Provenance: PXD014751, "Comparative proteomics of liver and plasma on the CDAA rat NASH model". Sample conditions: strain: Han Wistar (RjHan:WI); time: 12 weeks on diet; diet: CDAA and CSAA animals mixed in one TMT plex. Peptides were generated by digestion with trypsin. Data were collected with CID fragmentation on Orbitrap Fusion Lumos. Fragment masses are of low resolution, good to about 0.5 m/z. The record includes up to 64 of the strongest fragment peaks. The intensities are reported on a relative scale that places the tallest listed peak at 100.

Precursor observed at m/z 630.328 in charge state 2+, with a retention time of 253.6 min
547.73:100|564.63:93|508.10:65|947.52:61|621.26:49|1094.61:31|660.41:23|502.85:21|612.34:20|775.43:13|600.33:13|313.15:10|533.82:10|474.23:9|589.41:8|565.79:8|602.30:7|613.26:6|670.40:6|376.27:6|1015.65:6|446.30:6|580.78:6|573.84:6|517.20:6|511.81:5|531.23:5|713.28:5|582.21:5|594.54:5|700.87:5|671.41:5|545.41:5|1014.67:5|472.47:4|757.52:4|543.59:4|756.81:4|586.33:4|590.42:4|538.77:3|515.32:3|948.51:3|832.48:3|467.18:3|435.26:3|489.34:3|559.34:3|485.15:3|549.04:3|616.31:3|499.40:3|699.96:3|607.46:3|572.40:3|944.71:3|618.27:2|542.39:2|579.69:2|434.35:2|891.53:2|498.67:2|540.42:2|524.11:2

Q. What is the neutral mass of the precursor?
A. 1258.641 Da. Working: subtract the proton mass 1.00728 from the m/z, then multiply by 2.

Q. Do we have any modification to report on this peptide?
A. Yes. To be listed: a TMT 6/10/11-plex tag on the N-terminus.

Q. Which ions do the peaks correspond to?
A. y2 +FF at 313.15 | y4 +GD at 485.15 | y5 +D at 600.33 | y6 +L at 713.28 | b2 +[+229.1629]-GF at 434.35 | b4 +LL at 660.41 | b5 +D at 775.43 | b6 +G at 832.48 | b7 +D at 947.52 | b8 +F at 1094.61 | y4-H2O at 467.18 | y5-H2O at 582.21 | b5-H2O at 757.52 | parent-H2O^2 at 621.26 | b7 isotope at 948.51

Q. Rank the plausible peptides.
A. [+229.1629]-GFLLDGDFF
Match probability: 0.99

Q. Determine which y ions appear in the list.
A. y2, y4, y5 and y6.